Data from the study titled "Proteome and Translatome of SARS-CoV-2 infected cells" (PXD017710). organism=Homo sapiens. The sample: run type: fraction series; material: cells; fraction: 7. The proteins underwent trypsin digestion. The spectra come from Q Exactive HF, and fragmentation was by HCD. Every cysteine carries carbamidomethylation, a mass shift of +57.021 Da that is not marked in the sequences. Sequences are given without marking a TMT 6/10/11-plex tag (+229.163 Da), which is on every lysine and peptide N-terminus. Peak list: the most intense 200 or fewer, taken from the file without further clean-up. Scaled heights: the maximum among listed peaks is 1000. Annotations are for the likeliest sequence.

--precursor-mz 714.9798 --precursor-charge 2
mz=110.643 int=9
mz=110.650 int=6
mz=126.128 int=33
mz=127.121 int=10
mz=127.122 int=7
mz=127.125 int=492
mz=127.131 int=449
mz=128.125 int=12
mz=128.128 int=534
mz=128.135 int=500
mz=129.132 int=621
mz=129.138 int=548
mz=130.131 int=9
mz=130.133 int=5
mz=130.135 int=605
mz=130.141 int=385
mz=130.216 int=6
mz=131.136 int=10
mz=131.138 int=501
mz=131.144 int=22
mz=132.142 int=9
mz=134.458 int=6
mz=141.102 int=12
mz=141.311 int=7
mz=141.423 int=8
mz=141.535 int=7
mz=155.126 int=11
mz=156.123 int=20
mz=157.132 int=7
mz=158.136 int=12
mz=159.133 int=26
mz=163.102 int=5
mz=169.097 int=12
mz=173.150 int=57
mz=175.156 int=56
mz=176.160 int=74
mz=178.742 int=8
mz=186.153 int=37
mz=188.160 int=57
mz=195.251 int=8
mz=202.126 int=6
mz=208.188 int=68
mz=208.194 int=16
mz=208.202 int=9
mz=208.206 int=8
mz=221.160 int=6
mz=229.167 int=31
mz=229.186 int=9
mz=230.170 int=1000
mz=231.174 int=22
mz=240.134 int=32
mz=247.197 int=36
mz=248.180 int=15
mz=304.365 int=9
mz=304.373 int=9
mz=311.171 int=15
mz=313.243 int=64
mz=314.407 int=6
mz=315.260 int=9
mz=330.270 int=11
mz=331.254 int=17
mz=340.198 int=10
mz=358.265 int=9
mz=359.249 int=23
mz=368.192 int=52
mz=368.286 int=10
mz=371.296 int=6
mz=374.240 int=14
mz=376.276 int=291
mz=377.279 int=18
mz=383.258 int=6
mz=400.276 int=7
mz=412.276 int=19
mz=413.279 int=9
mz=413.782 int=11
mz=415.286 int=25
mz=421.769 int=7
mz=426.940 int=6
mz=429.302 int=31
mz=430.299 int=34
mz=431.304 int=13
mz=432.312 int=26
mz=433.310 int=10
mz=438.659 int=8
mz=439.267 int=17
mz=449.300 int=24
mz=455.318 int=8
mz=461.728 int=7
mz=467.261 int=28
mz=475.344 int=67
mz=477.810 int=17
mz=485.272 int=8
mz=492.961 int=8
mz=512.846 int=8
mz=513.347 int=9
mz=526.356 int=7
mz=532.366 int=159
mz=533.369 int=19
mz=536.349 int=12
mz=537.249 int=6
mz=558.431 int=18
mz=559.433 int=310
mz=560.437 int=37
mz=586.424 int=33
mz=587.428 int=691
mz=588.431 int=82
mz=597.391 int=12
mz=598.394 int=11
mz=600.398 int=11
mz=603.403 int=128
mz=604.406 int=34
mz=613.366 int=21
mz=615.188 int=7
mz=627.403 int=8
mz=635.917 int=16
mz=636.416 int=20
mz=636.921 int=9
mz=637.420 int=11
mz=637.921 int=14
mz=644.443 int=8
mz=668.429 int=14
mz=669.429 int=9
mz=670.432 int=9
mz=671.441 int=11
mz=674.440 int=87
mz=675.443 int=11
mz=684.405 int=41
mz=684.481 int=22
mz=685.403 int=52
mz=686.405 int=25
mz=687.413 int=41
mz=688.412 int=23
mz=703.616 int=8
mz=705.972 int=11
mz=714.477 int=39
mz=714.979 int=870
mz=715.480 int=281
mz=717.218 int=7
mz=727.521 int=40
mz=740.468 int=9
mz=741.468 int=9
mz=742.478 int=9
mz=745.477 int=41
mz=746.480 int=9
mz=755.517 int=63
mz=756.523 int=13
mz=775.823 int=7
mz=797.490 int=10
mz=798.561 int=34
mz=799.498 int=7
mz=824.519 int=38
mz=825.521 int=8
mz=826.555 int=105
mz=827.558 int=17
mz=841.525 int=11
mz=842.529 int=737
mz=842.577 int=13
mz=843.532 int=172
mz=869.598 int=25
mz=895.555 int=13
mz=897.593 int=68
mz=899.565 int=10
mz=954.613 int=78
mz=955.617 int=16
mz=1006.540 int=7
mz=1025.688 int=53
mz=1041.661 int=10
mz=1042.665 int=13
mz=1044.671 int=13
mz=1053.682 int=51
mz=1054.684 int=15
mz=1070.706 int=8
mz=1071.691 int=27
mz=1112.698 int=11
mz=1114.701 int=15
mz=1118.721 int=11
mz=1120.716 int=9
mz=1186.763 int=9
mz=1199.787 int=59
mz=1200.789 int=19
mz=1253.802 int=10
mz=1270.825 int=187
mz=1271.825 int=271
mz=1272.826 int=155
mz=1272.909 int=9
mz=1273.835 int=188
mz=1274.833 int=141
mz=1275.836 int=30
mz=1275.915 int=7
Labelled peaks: reporter (126.128), reporter (127.121), reporter (127.122), reporter (127.125), reporter (127.131), reporter (128.125), reporter (128.128), reporter (128.135), reporter (129.132), reporter (129.138), reporter (130.131), reporter (130.133), reporter (130.135), reporter (130.141), reporter (131.136), reporter (131.138), reporter (131.144), reporter iso1 (132.142), int PA-CO (141.102), int PA (169.097), tag ion (230.170), tag ion iso1 (231.174), int PAA (240.134), int PAAA (311.171), y1-H2O (358.265), y1-NH3 (359.249), int PAAAG (368.192), y1 (376.276), y1 iso1 (377.279), b4(2+) (413.782), y7(2+) (421.769), b5(2+) (449.300), int PAAAGV (467.261), y2 (475.344), b6(2+) (477.810), y3 (532.366), y3 iso1 (533.369), a1 (559.433), a1 iso1 (560.437), b1 (587.428), b1 iso1 (588.431), y4 (603.403), y4 iso1 (604.406), y5 (674.440), y5 iso1 (675.443), b2 (684.481), precursor-H2O(2+) (705.972), precursor(2+) (714.979), precursor(2+) iso1 (715.480), a3 (727.521), y6 (745.477), y6 iso1 (746.480), b3 (755.517), b3 iso1 (756.523), a4 (798.561), b4 (826.555), b4 iso1 (827.558), y7 (842.529), y7 iso1 (843.532), a5 (869.598), b5 (897.593), b6 (954.613), b6 iso1 (955.617), a7 (1025.688), b7 (1053.682), b7 iso1 (1054.684)
Candidate: KPAAAGVK
Confidence in the match: very high, 99%
Other possibilities: nothing close
Modifications: only the fixed ones
Formula: C57[13C]12H120N13[15N]3O15
Precursor error: +1.2 ppm
Intensity explained: 79%
Backbone bonds with an ion: 7 of 7
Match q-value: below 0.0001
Protein match: Histone H1.5 (H1-5, P16401)
Location: 161-168
Stretches of unproven order: none